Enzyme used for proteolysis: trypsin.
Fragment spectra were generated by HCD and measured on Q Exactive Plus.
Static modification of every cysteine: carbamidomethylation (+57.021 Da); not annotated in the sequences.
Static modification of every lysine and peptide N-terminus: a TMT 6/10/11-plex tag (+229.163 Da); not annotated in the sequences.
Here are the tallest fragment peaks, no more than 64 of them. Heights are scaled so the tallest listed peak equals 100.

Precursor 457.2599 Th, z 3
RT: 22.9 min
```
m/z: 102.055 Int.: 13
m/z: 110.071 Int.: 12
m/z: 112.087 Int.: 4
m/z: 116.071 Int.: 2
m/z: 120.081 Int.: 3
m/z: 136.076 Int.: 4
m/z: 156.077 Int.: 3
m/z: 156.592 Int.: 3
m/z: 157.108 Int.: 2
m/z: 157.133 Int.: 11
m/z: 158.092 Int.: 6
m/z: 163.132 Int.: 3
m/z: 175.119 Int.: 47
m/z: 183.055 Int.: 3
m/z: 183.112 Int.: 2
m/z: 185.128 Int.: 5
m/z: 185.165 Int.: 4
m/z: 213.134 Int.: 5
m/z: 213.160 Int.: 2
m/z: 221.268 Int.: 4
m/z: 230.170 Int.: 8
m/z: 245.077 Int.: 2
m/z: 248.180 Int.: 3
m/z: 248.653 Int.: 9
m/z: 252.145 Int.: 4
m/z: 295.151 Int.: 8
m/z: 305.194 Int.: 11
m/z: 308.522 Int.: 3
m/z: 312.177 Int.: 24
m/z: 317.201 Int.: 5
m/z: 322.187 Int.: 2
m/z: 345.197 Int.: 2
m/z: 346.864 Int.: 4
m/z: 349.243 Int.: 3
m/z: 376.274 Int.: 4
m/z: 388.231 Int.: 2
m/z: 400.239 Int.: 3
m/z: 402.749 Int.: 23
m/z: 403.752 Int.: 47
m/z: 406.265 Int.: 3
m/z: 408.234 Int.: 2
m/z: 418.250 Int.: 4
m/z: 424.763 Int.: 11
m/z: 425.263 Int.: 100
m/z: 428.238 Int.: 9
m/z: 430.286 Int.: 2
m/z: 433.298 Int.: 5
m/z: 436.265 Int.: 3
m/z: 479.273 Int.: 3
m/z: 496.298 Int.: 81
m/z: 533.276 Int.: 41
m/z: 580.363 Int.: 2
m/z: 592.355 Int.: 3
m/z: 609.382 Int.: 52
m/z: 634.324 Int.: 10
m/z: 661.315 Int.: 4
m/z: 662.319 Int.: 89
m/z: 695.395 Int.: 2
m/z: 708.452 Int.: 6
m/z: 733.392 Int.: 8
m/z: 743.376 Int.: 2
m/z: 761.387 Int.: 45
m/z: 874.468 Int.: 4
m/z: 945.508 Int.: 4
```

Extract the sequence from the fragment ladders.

Precursor at m/z 457.2599 and 3+, hence neutral mass 1368.758 Da.

Start at 19.018 (water plus a proton) and follow the y series from the C-terminus:
y1 175.119: +156.101 = R
y2 312.177: +137.058 = H
y3 425.263: +113.086 = L/I
y4 496.298: +71.035 = A
y5 609.382: +113.084 = L/I
y6 708.452: +99.070 = V
MH+ minus the last y ion: 661.31 = residues left unassigned

b series, N-terminal residue first, counted from a proton (1.007):
b1 317.201: +316.194 = S with the terminal +229.16
b2 418.250: +101.049 = T
b3 533.276: +115.026 = D
b4 662.319: +129.043 = E
b5 761.387: +99.068 = V
b6 874.468: +113.081 = L/I
b7 945.508: +71.040 = A
From the final b ion to the whole peptide (MH+ minus water): 406.25 = residues left unassigned

Spectrum assigned to STDEVLAIHR (calc. 1368.756 Da). The mass differences alone cannot distinguish L from I.

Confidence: confident
Fragment annotation: 175.12 (y1+), 312.18 (y2+), 156.59 (y2++), 425.26 (y3+), 213.13 (y3++), 496.30 (y4+), 248.65 (y4++), 609.38 (y5+), 305.19 (y5++), 708.45 (y6+), 317.20 (b1+), 418.25 (b2+), 533.28 (b3+), 662.32 (b4+), 761.39 (b5+), 874.47 (b6+), 945.51 (b7+), 157.11 (y1-H2O+), 158.09 (y1-NH3+), 295.15 (y2-NH3+), 408.23 (y3-NH3+), 479.27 (y4-NH3+), 592.36 (y5-NH3+), 400.24 (b2-H2O+), 743.38 (b5-H2O+), 634.32 (a4+), 733.39 (a5+), 157.13 (int. LA-CO), 185.13 (int. LA), 185.17 (int. VL-CO), 213.16 (int. VL), 245.08 (int. DE), 322.19 (int. AIH), 102.06 (immonium E), 110.07 (immonium H), 112.09 (immonium R-NH3), 230.17 (tag ion)